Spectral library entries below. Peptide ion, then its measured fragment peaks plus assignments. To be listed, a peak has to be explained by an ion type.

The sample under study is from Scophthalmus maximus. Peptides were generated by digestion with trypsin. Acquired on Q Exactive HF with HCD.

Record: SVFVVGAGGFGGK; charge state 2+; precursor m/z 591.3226
120.08 669 immonium F
129.10 112 y1-H2O
130.09 27 y1-NH3
147.11 85 y1
159.11 530 a2
187.11 429 b2
204.13 66 y2
219.15 336 VF-CO internal
247.14 262 VF internal
261.16 141 y3
316.16 31 b3-H2O
334.18 594 b3
346.21 39 VFV internal
375.20 35 y9++
405.25 66 a4
408.22 67 y4
415.23 53 b4-H2O
433.24 198 b4
465.24 67 y5
522.27 207 y6
593.30 156 y7
650.33 940 y8
749.39 999 y9
848.46 291 y10
995.53 297 y11
How sure: 99%

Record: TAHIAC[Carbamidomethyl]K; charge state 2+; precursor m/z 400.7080
110.07 440 immonium H
129.10 318 y1-H2O
130.09 113 y1-NH3
133.04 54 immonium C(cam)
145.10 317 a2
147.11 153 y1
173.09 105 b2
209.10 66 AH internal
223.16 113 HI-CO internal
232.07 23 AC[Carbamidomethyl] internal
251.15 106 HI internal
292.14 42 b3-H2O
307.14 138 y2
310.15 232 b3
314.67 999 y5++
322.19 46 AHI internal
345.16 32 IAC[Carbamidomethyl] internal
350.18 195 y6++
378.18 288 y3
391.70 95 parent-H2O++
423.24 53 b4
482.22 36 HIAC[Carbamidomethyl] internal
491.26 365 y4
494.27 78 b5
628.32 260 y5
654.31 28 b6
699.36 39 y6
How sure: 99%